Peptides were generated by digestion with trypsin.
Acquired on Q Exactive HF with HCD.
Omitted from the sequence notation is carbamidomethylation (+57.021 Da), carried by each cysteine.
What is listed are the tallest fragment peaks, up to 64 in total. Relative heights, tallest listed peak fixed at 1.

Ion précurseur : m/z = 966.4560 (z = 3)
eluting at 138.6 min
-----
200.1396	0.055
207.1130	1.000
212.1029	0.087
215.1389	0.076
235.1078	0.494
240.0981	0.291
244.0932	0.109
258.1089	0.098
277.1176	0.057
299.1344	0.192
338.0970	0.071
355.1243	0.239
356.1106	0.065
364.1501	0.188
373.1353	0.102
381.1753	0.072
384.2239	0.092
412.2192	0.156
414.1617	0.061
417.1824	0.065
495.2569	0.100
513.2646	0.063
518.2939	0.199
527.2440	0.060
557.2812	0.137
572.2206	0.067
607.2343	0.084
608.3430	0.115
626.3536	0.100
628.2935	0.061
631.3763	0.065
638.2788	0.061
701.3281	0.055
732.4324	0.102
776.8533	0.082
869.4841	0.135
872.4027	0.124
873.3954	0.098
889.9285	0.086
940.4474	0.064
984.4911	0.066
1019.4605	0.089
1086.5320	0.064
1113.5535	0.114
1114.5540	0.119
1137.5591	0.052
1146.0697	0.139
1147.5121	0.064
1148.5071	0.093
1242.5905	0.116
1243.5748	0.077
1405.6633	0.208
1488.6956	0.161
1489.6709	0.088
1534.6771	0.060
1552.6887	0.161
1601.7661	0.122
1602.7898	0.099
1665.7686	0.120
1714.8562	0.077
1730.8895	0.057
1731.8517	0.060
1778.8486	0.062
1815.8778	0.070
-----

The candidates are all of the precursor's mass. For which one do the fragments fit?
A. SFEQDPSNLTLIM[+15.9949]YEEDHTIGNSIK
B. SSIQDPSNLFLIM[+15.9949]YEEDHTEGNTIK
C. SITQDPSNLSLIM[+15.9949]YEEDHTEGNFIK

It is A, SFEQDPSNLTLIM[+15.9949]YEEDHTIGNSIK. Count of matched b and y ions: 18 for A, 2 for B and 1 for C.

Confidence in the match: confident
Assigned peaks: 207.1130 is a2, 235.1078 is b2, 240.0981 is int(EQ-H2O), 355.1243 is int(EQD-H2O), 1405.6633 is y12, 518.2939 is y5, 299.1344 is int(PSN), 364.1501 is b3, 1488.6956 is y13-CH4SO, 1552.6887 is y13, 412.2192 is int(PSNL), 1146.0697 is y20^2, 557.2812 is y10^2, 869.4841 is y8, 1665.7686 is y14, 1114.5540 is y10 isotope, 1242.5905 is y11, 1113.5535 is y10, 244.0932 is int(QD), 373.1353 is int(EQD), 732.4324 is y7, 626.3536 is int(PSNLTL), 258.1089 is int(EQ), 889.9285 is y15^2, 607.2343 is b5, 776.8533 is y13^2, 1714.8562 is y15-CH4SO, 215.1389 is int(LT), 631.3763 is y6, 940.4474 is y16^2, 513.2646 is int(PSNLT), 1778.8486 is y15, 414.1617 is int(DPSN), 1534.6771 is y13-H2O, 277.1176 is int(FE), 1137.5591 is y20-NH3^2